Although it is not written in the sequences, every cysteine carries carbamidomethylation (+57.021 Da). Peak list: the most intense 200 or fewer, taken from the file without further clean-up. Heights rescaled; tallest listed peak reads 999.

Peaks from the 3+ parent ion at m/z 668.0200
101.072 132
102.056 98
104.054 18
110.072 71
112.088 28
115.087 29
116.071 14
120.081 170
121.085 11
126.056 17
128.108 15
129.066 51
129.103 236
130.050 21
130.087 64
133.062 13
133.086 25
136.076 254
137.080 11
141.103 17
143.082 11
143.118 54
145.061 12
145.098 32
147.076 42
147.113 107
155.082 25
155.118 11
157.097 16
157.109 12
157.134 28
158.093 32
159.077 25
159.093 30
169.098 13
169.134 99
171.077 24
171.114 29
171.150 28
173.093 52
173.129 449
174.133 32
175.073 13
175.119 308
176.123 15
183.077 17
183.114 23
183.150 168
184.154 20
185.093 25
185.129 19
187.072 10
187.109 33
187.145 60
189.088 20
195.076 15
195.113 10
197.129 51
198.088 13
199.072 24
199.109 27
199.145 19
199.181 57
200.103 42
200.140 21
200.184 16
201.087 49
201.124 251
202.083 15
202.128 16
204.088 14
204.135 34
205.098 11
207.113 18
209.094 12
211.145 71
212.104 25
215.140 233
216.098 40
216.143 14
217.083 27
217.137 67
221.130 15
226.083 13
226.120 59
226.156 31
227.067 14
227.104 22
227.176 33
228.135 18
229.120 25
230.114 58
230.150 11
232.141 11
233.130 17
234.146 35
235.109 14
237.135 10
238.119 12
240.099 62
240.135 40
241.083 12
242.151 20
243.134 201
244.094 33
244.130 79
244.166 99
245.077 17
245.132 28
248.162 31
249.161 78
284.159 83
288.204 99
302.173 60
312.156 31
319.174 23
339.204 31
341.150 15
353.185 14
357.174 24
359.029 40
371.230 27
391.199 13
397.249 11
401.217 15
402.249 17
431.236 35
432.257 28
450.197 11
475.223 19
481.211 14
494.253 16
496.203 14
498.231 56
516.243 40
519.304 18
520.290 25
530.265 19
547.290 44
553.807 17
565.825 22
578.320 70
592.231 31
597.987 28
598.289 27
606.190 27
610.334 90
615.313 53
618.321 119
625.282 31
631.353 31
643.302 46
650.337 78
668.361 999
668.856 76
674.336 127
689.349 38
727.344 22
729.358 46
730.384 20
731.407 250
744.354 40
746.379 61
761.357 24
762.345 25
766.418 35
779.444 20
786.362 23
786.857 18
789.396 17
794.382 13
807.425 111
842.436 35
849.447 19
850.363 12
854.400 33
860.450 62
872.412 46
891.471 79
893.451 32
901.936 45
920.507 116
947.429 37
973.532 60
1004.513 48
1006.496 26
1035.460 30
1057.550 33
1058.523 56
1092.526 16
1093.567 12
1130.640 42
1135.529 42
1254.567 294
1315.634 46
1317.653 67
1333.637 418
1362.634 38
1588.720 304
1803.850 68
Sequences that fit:
1) QTASQVEQPIITQGSSVTK | high, 90%
PTMs: none
Formula: C84H144N24O32
Precursor mass error: +0.2 ppm
Share of listed intensity explained: 13%
Bond coverage: 10 of 18
From protein: BRCA2-interacting transcriptional repressor EMSY (EMSY, Q7Z589)
Residues: 1087-1105
Taxon: Homo sapiens
Precursor neutral mass: 2001.038 Da
Order taken from the database: Q1-T2, A3-Q5, P9-I10, T12-Q13, G14-V17
Ions assigned:
101.072,a1
102.056,imm E
116.071,y2-NH3++
129.103,y1-H2O
130.087,y1-NH3
147.113,y1
212.104,b2-H2O
230.114,b2
230.150,y2-H2O
248.162,y2
498.231,b5-H2O
516.243,b5
565.825,y11++
578.320,y6
598.289,b6-NH3
615.313,b6
689.349,y7-NH3
744.354,b7
807.425,y8
854.400,b8-H2O
872.412,b8
920.507,y9
1130.640,y11

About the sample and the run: Species sampled: Homo sapiens. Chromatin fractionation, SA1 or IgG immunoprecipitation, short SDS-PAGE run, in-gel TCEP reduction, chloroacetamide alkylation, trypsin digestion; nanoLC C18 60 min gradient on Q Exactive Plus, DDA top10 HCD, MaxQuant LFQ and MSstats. Experimental condition: strain: HCT116 RAD21-mAID-mClover OsTIR1; material: chromatin-bound protein immunoprecipitate. Protease used: trypsin. These are deconvoluted peaks, so an ion of higher charge, the precursor included, can appear at its 1+ m/z.